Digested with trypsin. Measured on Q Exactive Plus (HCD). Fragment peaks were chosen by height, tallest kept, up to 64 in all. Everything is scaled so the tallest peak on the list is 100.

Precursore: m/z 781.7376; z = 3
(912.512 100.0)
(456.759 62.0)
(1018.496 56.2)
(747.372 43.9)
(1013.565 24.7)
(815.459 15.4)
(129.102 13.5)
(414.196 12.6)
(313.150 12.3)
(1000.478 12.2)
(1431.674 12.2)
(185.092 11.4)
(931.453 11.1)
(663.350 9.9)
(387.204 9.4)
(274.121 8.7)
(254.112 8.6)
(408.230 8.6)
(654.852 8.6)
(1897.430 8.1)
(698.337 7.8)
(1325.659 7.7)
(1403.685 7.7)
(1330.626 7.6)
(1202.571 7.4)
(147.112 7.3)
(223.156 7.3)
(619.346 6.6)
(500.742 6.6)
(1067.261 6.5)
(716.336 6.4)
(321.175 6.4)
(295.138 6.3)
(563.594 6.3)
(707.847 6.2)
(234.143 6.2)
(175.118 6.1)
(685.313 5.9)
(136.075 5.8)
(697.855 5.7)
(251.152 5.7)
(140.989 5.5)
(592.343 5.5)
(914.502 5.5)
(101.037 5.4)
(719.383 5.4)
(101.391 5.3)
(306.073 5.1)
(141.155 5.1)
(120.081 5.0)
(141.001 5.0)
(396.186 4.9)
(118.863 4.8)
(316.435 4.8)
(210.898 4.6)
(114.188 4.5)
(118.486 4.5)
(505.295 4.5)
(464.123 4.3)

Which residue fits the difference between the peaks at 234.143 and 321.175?
The spacing comes out at 87.032. That corresponds to serine (S), residue mass 87.032.

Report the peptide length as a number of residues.
Number of residues: 23.

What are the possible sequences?
1) RFPASSTPSSPSQTPPVNAISSK, probability 99%

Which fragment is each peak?
912.512	y9
456.759	y9^2
1018.496	b10
747.372	b7
1013.565	y10
815.459	y8
129.102	y1-H2O
414.196	b8-NH3^2
313.150	int(PSQ)
1000.478	b10-H2O
1431.674	b14
185.092	int(PS)
931.453	b9
663.350	y13^2
408.230	y8^2
654.852	y13-NH3^2
1403.685	a14
1330.626	b13
1202.571	b12
147.112	y1
619.346	y6
500.742	b10-H2O^2
716.336	b14^2
321.175	y3
295.138	int(PSQ-H2O)
234.143	y2
697.855	y14-H2O^2
592.343	int(PPVNAI)
719.383	a7
120.081	imm(F)
505.295	y5

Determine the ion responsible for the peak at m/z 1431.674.
The m/z 1431.674 peak is b14, meaning the first 14 residues (RFPASSTPSSPSQT), charge 1+.

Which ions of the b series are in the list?
b7, b9, b10, b12, b13 and b14.

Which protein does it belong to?
Glucose-6-phosphate isomerase (Mp_7g05790, A0AAF6BWJ8), residues 57 to 79; number of other genes with the same peptide: 1.

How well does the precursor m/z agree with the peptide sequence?
Error +1.8 ppm vs. calculated m/z 781.7362.